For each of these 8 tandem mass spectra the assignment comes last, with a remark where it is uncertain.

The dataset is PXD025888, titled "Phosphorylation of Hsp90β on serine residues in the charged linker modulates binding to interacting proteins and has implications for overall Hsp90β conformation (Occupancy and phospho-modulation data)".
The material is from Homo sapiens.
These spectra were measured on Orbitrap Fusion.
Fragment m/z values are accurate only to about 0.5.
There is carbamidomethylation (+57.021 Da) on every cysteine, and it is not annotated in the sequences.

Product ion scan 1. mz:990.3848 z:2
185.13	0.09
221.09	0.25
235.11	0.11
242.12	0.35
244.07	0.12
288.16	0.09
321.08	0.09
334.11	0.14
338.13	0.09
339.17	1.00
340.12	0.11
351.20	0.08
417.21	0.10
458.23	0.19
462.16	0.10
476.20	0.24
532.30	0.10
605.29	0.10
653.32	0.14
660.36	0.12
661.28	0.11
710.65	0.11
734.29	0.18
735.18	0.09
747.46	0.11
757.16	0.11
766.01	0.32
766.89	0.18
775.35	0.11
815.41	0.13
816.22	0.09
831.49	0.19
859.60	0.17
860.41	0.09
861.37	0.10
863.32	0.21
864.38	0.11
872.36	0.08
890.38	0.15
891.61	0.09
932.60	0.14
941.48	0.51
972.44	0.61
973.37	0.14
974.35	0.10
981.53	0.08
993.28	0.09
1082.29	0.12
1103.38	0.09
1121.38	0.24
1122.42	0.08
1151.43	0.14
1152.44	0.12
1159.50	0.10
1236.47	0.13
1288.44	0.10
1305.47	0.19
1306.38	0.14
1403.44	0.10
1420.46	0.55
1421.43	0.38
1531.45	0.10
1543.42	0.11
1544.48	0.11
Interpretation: YGLQDS[+79.9663]DEEEEEHPSK[+8.0142]
ID confidence: 99%
Modifications: phosphorylation on S6 and a heavy SILAC label on K16; Explained intensity: 55%; Bond coverage: 12 of 15
Ion assignments:
185.13	0.09 = ?
221.09	0.25 = b2
235.11	0.11 = ?
242.12	0.35 = y2
244.07	0.12 = ?
288.16	0.09 = ?
321.08	0.09 = ?
334.11	0.14 = b3
338.13	0.09 = ?
339.17	1.00 = y3
340.12	0.11 = ?
351.20	0.08 = ?
417.21	0.10 = ?
458.23	0.19 = y4-H2O
462.16	0.10 = b4
476.20	0.24 = y4
532.30	0.10 = ?
605.29	0.10 = y5
653.32	0.14 = y11-H3PO4^2
660.36	0.12 = ?
661.28	0.11 = ?
710.65	0.11 = ?
734.29	0.18 = y6
735.18	0.09 = y6 13C
747.46	0.11 = ?
757.16	0.11 = ?
766.01	0.32 = ?
766.89	0.18 = ?
775.35	0.11 = ?
815.41	0.13 = ?
816.22	0.09 = ?
831.49	0.19 = y14-H3PO4^2
859.60	0.17 = ?
860.41	0.09 = ?
861.37	0.10 = ?
863.32	0.21 = y7
864.38	0.11 = y7 13C
872.36	0.08 = ?
890.38	0.15 = b8-H3PO4
891.61	0.09 = ?
932.60	0.14 = ?
941.48	0.51 = precursor-H3PO4^2
972.44	0.61 = ?
973.37	0.14 = ?
974.35	0.10 = ?
981.53	0.08 = precursor-H2O^2
993.28	0.09 = ?
1082.29	0.12 = ?
1103.38	0.09 = y9-H2O
1121.38	0.24 = y9
1122.42	0.08 = y9 13C
1151.43	0.14 = ?
1152.44	0.12 = ?
1159.50	0.10 = ?
1236.47	0.13 = y10
1288.44	0.10 = ?
1305.47	0.19 = y11-H3PO4
1306.38	0.14 = y11-H3PO4 13C
1403.44	0.10 = y11
1420.46	0.55 = y12-H3PO4
1421.43	0.38 = y12-H3PO4 13C
1531.45	0.10 = ?
1543.42	0.11 = ?
1544.48	0.11 = ?

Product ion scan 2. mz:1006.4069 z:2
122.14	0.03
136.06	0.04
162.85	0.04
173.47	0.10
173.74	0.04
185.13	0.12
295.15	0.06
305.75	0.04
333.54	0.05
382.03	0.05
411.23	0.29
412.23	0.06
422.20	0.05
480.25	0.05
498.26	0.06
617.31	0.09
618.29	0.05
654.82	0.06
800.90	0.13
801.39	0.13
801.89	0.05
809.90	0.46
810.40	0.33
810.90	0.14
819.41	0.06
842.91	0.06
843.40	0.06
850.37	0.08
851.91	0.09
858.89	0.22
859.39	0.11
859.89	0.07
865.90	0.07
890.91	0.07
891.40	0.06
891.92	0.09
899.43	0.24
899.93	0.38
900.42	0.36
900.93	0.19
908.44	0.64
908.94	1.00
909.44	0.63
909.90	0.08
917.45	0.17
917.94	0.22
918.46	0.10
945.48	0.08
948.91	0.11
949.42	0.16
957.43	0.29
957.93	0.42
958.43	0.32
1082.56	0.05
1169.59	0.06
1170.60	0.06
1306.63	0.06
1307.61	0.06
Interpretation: NT[+79.9663]PSQHSHSIQHS[+79.9663]PER[+10.0083]
ID confidence: 70%
Other possibilities: NT[+79.9663]PSQHSHS[+79.9663]IQHSPER[+10.0083], probability 15%; NT[+79.9663]PSQHS[+79.9663]HSIQHSPER[+10.0083], probability 5%
Too few site-determining ions to place the modification firmly.
Ion assignments for the leading candidate:
122.14	0.03 = ?
136.06	0.04 = ?
162.85	0.04 = ?
173.47	0.10 = ?
173.74	0.04 = ?
185.13	0.12 = y1
295.15	0.06 = b3-H3PO4
305.75	0.04 = ?
333.54	0.05 = ?
382.03	0.05 = b4-H3PO4
411.23	0.29 = y3
412.23	0.06 = y3 13C
422.20	0.05 = ?
480.25	0.05 = ?
498.26	0.06 = ?
617.31	0.09 = y5-H3PO4
618.29	0.05 = y5-H3PO4 13C
654.82	0.06 = ?
800.90	0.13 = b14-H3PO4^2
801.39	0.13 = ?
801.89	0.05 = ?
809.90	0.46 = y14-H3PO4^2
810.40	0.33 = y13^2
810.90	0.14 = ?
819.41	0.06 = ?
842.91	0.06 = ?
843.40	0.06 = y6
850.37	0.08 = ?
851.91	0.09 = ?
858.89	0.22 = y14^2
859.39	0.11 = ?
859.89	0.07 = ?
865.90	0.07 = ?
890.91	0.07 = ?
891.40	0.06 = ?
891.92	0.09 = ?
899.43	0.24 = ?
899.93	0.38 = ?
900.42	0.36 = y15-H3PO4^2
900.93	0.19 = ?
908.44	0.64 = ?
908.94	1.00 = ?
909.44	0.63 = ?
909.90	0.08 = ?
917.45	0.17 = ?
917.94	0.22 = ?
918.46	0.10 = ?
945.48	0.08 = y8-H3PO4
948.91	0.11 = ?
949.42	0.16 = y15^2
957.43	0.29 = precursor-H3PO4^2
957.93	0.42 = ?
958.43	0.32 = b9-H3PO4
1082.56	0.05 = y9-H3PO4
1169.59	0.06 = ?
1170.60	0.06 = ?
1306.63	0.06 = y11-H3PO4
1307.61	0.06 = ?

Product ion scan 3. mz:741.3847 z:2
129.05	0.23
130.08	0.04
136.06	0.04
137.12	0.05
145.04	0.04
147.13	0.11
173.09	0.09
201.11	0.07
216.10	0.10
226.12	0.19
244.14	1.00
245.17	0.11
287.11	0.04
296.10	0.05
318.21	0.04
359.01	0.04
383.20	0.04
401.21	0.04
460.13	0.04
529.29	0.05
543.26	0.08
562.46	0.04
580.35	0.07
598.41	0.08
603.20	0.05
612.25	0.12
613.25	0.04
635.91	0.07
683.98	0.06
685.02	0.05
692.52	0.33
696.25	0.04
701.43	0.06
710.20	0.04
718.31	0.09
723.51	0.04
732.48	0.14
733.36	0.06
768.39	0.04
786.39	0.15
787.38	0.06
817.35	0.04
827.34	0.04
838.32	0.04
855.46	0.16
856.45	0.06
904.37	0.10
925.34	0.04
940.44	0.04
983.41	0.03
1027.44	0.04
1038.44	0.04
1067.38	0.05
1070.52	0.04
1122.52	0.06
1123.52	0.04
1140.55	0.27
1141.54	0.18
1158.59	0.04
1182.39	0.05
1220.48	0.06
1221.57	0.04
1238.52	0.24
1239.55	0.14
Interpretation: ISLSKS[+79.9663]PTKTDPK
ID confidence: 98%
Modifications: phosphorylation on S6; Explained intensity: 68%; Bond coverage: 8 of 12
Ion assignments:
129.05	0.23 = y1-H2O
130.08	0.04 = ?
136.06	0.04 = ?
137.12	0.05 = ?
145.04	0.04 = ?
147.13	0.11 = y1
173.09	0.09 = a2
201.11	0.07 = b2
216.10	0.10 = ?
226.12	0.19 = y2-H2O
244.14	1.00 = y2
245.17	0.11 = ?
287.11	0.04 = ?
296.10	0.05 = b3-H2O
318.21	0.04 = ?
359.01	0.04 = ?
383.20	0.04 = b4-H2O
401.21	0.04 = b4
460.13	0.04 = y4
529.29	0.05 = b5
543.26	0.08 = ?
562.46	0.04 = ?
580.35	0.07 = ?
598.41	0.08 = b6-H3PO4
603.20	0.05 = ?
612.25	0.12 = ?
613.25	0.04 = ?
635.91	0.07 = y12-H3PO4^2
683.98	0.06 = ?
685.02	0.05 = ?
692.52	0.33 = precursor-H3PO4^2
696.25	0.04 = b6
701.43	0.06 = ?
710.20	0.04 = ?
718.31	0.09 = ?
723.51	0.04 = ?
732.48	0.14 = precursor-H2O^2
733.36	0.06 = ?
768.39	0.04 = y7-H2O
786.39	0.15 = y7
787.38	0.06 = y7 13C
817.35	0.04 = ?
827.34	0.04 = ?
838.32	0.04 = ?
855.46	0.16 = y8-H3PO4
856.45	0.06 = y8-H3PO4 13C
904.37	0.10 = ?
925.34	0.04 = ?
940.44	0.04 = ?
983.41	0.03 = y9-H3PO4
1027.44	0.04 = ?
1038.44	0.04 = ?
1067.38	0.05 = ?
1070.52	0.04 = y10-H3PO4
1122.52	0.06 = ?
1123.52	0.04 = b10
1140.55	0.27 = b11-H3PO4
1141.54	0.18 = b11-H3PO4 13C
1158.59	0.04 = ?
1182.39	0.05 = ?
1220.48	0.06 = b11-H2O
1221.57	0.04 = ?
1238.52	0.24 = b11
1239.55	0.14 = b11 13C

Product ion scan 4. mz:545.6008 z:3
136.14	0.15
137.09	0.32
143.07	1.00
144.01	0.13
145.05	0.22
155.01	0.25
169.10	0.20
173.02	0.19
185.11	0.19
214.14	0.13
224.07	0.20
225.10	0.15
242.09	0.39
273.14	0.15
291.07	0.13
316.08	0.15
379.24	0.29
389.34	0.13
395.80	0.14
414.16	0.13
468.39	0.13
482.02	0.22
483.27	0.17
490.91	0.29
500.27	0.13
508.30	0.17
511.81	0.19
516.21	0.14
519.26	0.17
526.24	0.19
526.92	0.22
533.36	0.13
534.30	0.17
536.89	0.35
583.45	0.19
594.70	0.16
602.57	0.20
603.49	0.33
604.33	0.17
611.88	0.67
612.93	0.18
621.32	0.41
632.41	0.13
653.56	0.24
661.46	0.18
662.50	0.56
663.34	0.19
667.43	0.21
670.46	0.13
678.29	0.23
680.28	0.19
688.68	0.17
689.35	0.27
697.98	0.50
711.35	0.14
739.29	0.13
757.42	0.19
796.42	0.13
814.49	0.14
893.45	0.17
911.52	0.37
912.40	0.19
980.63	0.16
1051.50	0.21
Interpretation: AAATGNAS[+79.9663]PGK[+8.0142]LEHSK[+8.0142]
ID confidence: 99%
Modifications: phosphorylation on S8, a heavy SILAC label on K11 and a heavy SILAC label on K16; Explained intensity: 43%; Bond coverage: 11 of 15
Ion assignments:
136.14	0.15 = ?
137.09	0.32 = y1-H2O
143.07	1.00 = b2
144.01	0.13 = ?
145.05	0.22 = ?
155.01	0.25 = y1
169.10	0.20 = ?
173.02	0.19 = ?
185.11	0.19 = ?
214.14	0.13 = b3
224.07	0.20 = ?
225.10	0.15 = ?
242.09	0.39 = y2
273.14	0.15 = ?
291.07	0.13 = ?
316.08	0.15 = ?
379.24	0.29 = y3
389.34	0.13 = ?
395.80	0.14 = ?
414.16	0.13 = ?
468.39	0.13 = ?
482.02	0.22 = ?
483.27	0.17 = ?
490.91	0.29 = y9-H3PO4^2
500.27	0.13 = ?
508.30	0.17 = y4
511.81	0.19 = ?
516.21	0.14 = ?
519.26	0.17 = ?
526.24	0.19 = y10-H3PO4^2
526.92	0.22 = ?
533.36	0.13 = ?
534.30	0.17 = ?
536.89	0.35 = ?
583.45	0.19 = y11-H3PO4^2
594.70	0.16 = ?
602.57	0.20 = ?
603.49	0.33 = ?
604.33	0.17 = ?
611.88	0.67 = y12-H3PO4^2
612.93	0.18 = ?
621.32	0.41 = y5
632.41	0.13 = y11^2
653.56	0.24 = ?
661.46	0.18 = ?
662.50	0.56 = y13-H3PO4^2
663.34	0.19 = ?
667.43	0.21 = ?
670.46	0.13 = ?
678.29	0.23 = ?
680.28	0.19 = ?
688.68	0.17 = ?
689.35	0.27 = ?
697.98	0.50 = ?
711.35	0.14 = y13^2
739.29	0.13 = ?
757.42	0.19 = y6
796.42	0.13 = y7-H2O
814.49	0.14 = y7
893.45	0.17 = ?
911.52	0.37 = y8
912.40	0.19 = y8 13C
980.63	0.16 = ?
1051.50	0.21 = ?

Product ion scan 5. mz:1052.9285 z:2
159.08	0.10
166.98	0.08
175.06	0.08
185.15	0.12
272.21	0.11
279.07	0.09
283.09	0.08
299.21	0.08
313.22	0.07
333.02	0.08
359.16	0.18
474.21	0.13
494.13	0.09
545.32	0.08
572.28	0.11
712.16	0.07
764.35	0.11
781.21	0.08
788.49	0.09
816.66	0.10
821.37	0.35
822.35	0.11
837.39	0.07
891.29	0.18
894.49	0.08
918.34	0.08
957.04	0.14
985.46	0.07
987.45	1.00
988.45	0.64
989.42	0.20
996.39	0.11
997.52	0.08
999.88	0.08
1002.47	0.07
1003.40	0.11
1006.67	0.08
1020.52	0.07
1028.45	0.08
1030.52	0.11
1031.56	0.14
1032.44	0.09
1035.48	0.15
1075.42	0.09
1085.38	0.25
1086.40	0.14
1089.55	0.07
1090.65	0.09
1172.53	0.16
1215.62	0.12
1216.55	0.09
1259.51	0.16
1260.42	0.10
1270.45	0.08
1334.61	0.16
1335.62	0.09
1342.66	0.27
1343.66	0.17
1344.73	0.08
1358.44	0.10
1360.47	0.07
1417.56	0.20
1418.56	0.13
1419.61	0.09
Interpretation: GGTTSWGTSGQPS[+79.9663]PSYDSSR[+10.0083]
ID confidence: 95%
Modifications: phosphorylation on S13 and a heavy SILAC label on R20; Explained intensity: 47%; Bond coverage: 8 of 19
Ion assignments:
159.08	0.10 = W immonium
166.98	0.08 = y1-H2O
175.06	0.08 = ?
185.15	0.12 = y1
272.21	0.11 = y2
279.07	0.09 = ?
283.09	0.08 = ?
299.21	0.08 = b4-H2O
313.22	0.07 = ?
333.02	0.08 = ?
359.16	0.18 = y3
474.21	0.13 = y4
494.13	0.09 = ?
545.32	0.08 = ?
572.28	0.11 = b6-H2O
712.16	0.07 = ?
764.35	0.11 = ?
781.21	0.08 = ?
788.49	0.09 = ?
816.66	0.10 = ?
821.37	0.35 = y7
822.35	0.11 = y7 13C
837.39	0.07 = ?
891.29	0.18 = ?
894.49	0.08 = ?
918.34	0.08 = ?
957.04	0.14 = ?
985.46	0.07 = ?
987.45	1.00 = y9-H3PO4
988.45	0.64 = ?
989.42	0.20 = ?
996.39	0.11 = y18^2
997.52	0.08 = ?
999.88	0.08 = ?
1002.47	0.07 = b11-H2O
1003.40	0.11 = b11-NH3
1006.67	0.08 = ?
1020.52	0.07 = b11
1028.45	0.08 = ?
1030.52	0.11 = ?
1031.56	0.14 = ?
1032.44	0.09 = ?
1035.48	0.15 = ?
1075.42	0.09 = ?
1085.38	0.25 = y9
1086.40	0.14 = y9 13C
1089.55	0.07 = a12
1090.65	0.09 = ?
1172.53	0.16 = y11-H3PO4
1215.62	0.12 = ?
1216.55	0.09 = ?
1259.51	0.16 = y12-H3PO4
1260.42	0.10 = y12-H3PO4 13C
1270.45	0.08 = y11
1334.61	0.16 = ?
1335.62	0.09 = ?
1342.66	0.27 = ?
1343.66	0.17 = ?
1344.73	0.08 = ?
1358.44	0.10 = ?
1360.47	0.07 = y13-H3PO4
1417.56	0.20 = y14-H3PO4
1418.56	0.13 = y14-H3PO4 13C
1419.61	0.09 = ?

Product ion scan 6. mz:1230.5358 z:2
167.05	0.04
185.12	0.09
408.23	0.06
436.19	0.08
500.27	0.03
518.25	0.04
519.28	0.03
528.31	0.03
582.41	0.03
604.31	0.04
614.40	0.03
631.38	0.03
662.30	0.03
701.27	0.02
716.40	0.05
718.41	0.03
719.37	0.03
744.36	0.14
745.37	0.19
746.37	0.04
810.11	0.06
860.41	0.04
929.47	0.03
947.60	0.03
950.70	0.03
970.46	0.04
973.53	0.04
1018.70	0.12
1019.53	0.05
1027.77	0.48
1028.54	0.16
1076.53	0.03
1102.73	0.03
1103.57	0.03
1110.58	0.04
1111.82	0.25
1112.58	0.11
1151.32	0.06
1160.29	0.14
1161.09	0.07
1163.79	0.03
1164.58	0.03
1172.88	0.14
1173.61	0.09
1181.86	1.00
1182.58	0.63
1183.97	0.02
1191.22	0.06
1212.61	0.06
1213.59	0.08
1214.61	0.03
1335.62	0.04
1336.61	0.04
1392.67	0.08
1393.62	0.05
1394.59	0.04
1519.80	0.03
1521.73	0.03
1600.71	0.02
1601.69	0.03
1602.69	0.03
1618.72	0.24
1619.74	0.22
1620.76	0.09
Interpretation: AS[+79.9663]PAPGSGHPEGPGAHLDMNSLDR[+10.0083]
ID confidence: 90%
Other possibilities: ASPAPGS[+79.9663]GHPEGPGAHLDMNSLDR[+10.0083], probability 10%
Too few site-determining ions to place the modification firmly.
Modifications: phosphorylation on S2 and a heavy SILAC label on R24; Explained intensity: 54%; Bond coverage: 13 of 23
Ion assignments for the leading candidate:
167.05	0.04 = y1-H2O
185.12	0.09 = y1
408.23	0.06 = ?
436.19	0.08 = ?
500.27	0.03 = y4
518.25	0.04 = ?
519.28	0.03 = ?
528.31	0.03 = ?
582.41	0.03 = ?
604.31	0.04 = ?
614.40	0.03 = y5
631.38	0.03 = ?
662.30	0.03 = ?
701.27	0.02 = ?
716.40	0.05 = ?
718.41	0.03 = ?
719.37	0.03 = ?
744.36	0.14 = b9-H3PO4
745.37	0.19 = y6
746.37	0.04 = y6 13C
810.11	0.06 = ?
860.41	0.04 = y7
929.47	0.03 = ?
947.60	0.03 = ?
950.70	0.03 = ?
970.46	0.04 = b11-H3PO4
973.53	0.04 = y8
1018.70	0.12 = y20-H2O^2
1019.53	0.05 = ?
1027.77	0.48 = y20^2
1028.54	0.16 = ?
1076.53	0.03 = ?
1102.73	0.03 = ?
1103.57	0.03 = ?
1110.58	0.04 = y9
1111.82	0.25 = y22^2
1112.58	0.11 = ?
1151.32	0.06 = ?
1160.29	0.14 = ?
1161.09	0.07 = ?
1163.79	0.03 = ?
1164.58	0.03 = ?
1172.88	0.14 = ?
1173.61	0.09 = ?
1181.86	1.00 = precursor-H3PO4^2
1182.58	0.63 = ?
1183.97	0.02 = ?
1191.22	0.06 = ?
1212.61	0.06 = ?
1213.59	0.08 = ?
1214.61	0.03 = ?
1335.62	0.04 = y12
1336.61	0.04 = y12 13C
1392.67	0.08 = y13
1393.62	0.05 = y13 13C
1394.59	0.04 = ?
1519.80	0.03 = ?
1521.73	0.03 = y14
1600.71	0.02 = ?
1601.69	0.03 = ?
1602.69	0.03 = ?
1618.72	0.24 = y15
1619.74	0.22 = y15 13C
1620.76	0.09 = ?

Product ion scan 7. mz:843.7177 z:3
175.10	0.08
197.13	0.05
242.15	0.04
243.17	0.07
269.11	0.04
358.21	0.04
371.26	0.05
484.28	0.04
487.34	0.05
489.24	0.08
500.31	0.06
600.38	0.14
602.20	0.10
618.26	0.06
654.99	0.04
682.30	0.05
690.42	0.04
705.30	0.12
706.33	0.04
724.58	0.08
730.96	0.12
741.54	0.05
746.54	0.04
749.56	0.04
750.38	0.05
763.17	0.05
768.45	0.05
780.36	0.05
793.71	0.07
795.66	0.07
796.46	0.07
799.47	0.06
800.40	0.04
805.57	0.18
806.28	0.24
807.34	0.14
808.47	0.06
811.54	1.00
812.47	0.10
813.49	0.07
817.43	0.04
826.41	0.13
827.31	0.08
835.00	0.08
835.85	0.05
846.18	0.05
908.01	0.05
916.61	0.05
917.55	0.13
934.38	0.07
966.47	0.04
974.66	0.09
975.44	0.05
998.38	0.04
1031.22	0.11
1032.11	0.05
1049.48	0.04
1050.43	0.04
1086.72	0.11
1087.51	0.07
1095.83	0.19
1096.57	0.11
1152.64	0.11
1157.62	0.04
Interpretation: KIEIDNKVS[+79.9663]DEEDKTSEGQER
ID confidence: 98%
Modifications: phosphorylation on S9; Explained intensity: 48%; Bond coverage: 9 of 20
Ion assignments:
175.10	0.08 = y1
197.13	0.05 = ?
242.15	0.04 = b2
243.17	0.07 = ?
269.11	0.04 = ?
358.21	0.04 = ?
371.26	0.05 = b3
484.28	0.04 = b4
487.34	0.05 = ?
489.24	0.08 = y4
500.31	0.06 = ?
600.38	0.14 = y5-H2O or y15-H2O^3
602.20	0.10 = ?
618.26	0.06 = y5
654.99	0.04 = ?
682.30	0.05 = ?
690.42	0.04 = ?
705.30	0.12 = y6
706.33	0.04 = y6 13C
724.58	0.08 = ?
730.96	0.12 = y19-H3PO4^3
741.54	0.05 = ?
746.54	0.04 = y13-H3PO4^2
749.56	0.04 = b13-H3PO4^2
750.38	0.05 = ?
763.17	0.05 = ?
768.45	0.05 = ?
780.36	0.05 = ?
793.71	0.07 = ?
795.66	0.07 = ?
796.46	0.07 = ?
799.47	0.06 = ?
800.40	0.04 = ?
805.57	0.18 = ?
806.28	0.24 = y7
807.34	0.14 = y7 13C
808.47	0.06 = ?
811.54	1.00 = precursor-H3PO4^3
812.47	0.10 = ?
813.49	0.07 = ?
817.43	0.04 = ?
826.41	0.13 = ?
827.31	0.08 = ?
835.00	0.08 = ?
835.85	0.05 = ?
846.18	0.05 = ?
908.01	0.05 = ?
916.61	0.05 = ?
917.55	0.13 = ?
934.38	0.07 = y8
966.47	0.04 = ?
974.66	0.09 = y17-H3PO4^2
975.44	0.05 = ?
998.38	0.04 = ?
1031.22	0.11 = y18-H3PO4^2
1032.11	0.05 = ?
1049.48	0.04 = ?
1050.43	0.04 = ?
1086.72	0.11 = ?
1087.51	0.07 = ?
1095.83	0.19 = y19-H3PO4^2
1096.57	0.11 = ?
1152.64	0.11 = ?
1157.62	0.04 = ?

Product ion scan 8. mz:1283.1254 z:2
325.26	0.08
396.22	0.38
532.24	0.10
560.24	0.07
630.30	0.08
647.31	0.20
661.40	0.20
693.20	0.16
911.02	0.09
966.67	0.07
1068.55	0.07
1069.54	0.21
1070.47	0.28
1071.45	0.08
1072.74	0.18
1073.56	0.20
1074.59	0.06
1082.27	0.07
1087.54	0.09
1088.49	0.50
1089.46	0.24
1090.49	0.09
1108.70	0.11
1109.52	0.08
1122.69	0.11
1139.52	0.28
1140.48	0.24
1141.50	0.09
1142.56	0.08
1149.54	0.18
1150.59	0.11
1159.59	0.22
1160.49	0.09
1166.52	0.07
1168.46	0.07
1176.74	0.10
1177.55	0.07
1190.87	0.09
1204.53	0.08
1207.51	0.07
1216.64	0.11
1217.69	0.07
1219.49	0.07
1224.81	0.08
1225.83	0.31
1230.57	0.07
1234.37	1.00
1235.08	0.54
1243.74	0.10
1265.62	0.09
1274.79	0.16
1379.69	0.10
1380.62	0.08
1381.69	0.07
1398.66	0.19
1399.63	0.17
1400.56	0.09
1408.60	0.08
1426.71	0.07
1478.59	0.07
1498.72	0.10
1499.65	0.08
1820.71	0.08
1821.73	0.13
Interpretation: DK[+8.0142]APVQPQQS[+79.9663]PAAAPGGTDEK[+8.0142]PSGK[+8.0142]
ID confidence: 99%
Modifications: a heavy SILAC label on K2, phosphorylation on S10, a heavy SILAC label on K21 and a heavy SILAC label on K25; Explained intensity: 60%; Bond coverage: 11 of 24
Ion assignments:
325.26	0.08 = ?
396.22	0.38 = y4
532.24	0.10 = y5
560.24	0.07 = ?
630.30	0.08 = b6-NH3
647.31	0.20 = b6
661.40	0.20 = y6
693.20	0.16 = ?
911.02	0.09 = y19-H3PO4^2
966.67	0.07 = ?
1068.55	0.07 = ?
1069.54	0.21 = b10-H3PO4
1070.47	0.28 = y11-H2O
1071.45	0.08 = ?
1072.74	0.18 = ?
1073.56	0.20 = y21^2
1074.59	0.06 = ?
1082.27	0.07 = ?
1087.54	0.09 = ?
1088.49	0.50 = y11
1089.46	0.24 = y11 13C
1090.49	0.09 = ?
1108.70	0.11 = y23-H3PO4^2
1109.52	0.08 = ?
1122.69	0.11 = ?
1139.52	0.28 = a10
1140.48	0.24 = ?
1141.50	0.09 = ?
1142.56	0.08 = ?
1149.54	0.18 = b10-H2O
1150.59	0.11 = b10-H2O 13C
1159.59	0.22 = y12
1160.49	0.09 = y12 13C
1166.52	0.07 = b11-H3PO4
1168.46	0.07 = ?
1176.74	0.10 = y24-H3PO4^2
1177.55	0.07 = ?
1190.87	0.09 = ?
1204.53	0.08 = ?
1207.51	0.07 = ?
1216.64	0.11 = y24-H2O^2
1217.69	0.07 = ?
1219.49	0.07 = ?
1224.81	0.08 = ?
1225.83	0.31 = y24^2
1230.57	0.07 = y13
1234.37	1.00 = precursor-H3PO4^2
1235.08	0.54 = ?
1243.74	0.10 = ?
1265.62	0.09 = ?
1274.79	0.16 = ?
1379.69	0.10 = b14-H3PO4
1380.62	0.08 = ?
1381.69	0.07 = ?
1398.66	0.19 = y15
1399.63	0.17 = y15 13C
1400.56	0.09 = ?
1408.60	0.08 = ?
1426.71	0.07 = ?
1478.59	0.07 = ?
1498.72	0.10 = ?
1499.65	0.08 = ?
1820.71	0.08 = ?
1821.73	0.13 = y18